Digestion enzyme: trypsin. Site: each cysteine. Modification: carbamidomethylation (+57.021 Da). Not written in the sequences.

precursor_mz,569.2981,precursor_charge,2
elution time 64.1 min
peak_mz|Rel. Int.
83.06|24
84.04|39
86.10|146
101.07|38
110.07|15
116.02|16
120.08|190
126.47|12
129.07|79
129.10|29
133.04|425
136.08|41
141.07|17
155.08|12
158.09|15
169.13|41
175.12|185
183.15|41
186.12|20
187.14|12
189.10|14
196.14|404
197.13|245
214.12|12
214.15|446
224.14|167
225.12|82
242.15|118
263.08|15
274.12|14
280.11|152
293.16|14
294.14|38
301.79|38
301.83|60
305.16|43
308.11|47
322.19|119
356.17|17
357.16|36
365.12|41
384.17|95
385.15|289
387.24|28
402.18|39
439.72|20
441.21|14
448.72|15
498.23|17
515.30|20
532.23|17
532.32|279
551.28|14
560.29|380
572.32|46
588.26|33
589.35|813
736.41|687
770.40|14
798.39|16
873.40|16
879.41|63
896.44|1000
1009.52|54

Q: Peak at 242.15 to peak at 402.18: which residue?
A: The gap amounts to 160.03; the matching residue is cysteine (C) with carbamidomethylation at residue mass 160.03.

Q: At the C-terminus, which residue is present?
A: Arginine, symbol R.

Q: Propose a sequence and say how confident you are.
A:
#1 QICFGPIFR (prob. 99%)

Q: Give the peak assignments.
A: immonium Q-NH3 (84.04), immonium L/I (86.10), a1 (101.07), immonium F (120.08), immonium C(cam) (133.04), GP internal (155.08), y1-NH3 (158.09), y1 (175.12), a2 (214.15), b2-H2O (224.14), b2-NH3 (225.12), b2 (242.15), IC internal (274.12), CF-CO internal (280.11), y2-NH3 (305.16), CF internal (308.11), y2 (322.19), CFG internal (365.12), b3-H2O (384.17), b3-NH3 (385.15), b3 (402.18), y7++ (448.72), y4-NH3 (515.30), y4 (532.32), precursor-H2O++ (560.29), y5-NH3 (572.32), b5-H2O (588.26), y5 (589.35), y6 (736.41), b7-H2O (798.39), y7-NH3 (879.41), y7 (896.44)

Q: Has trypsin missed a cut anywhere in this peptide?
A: None present.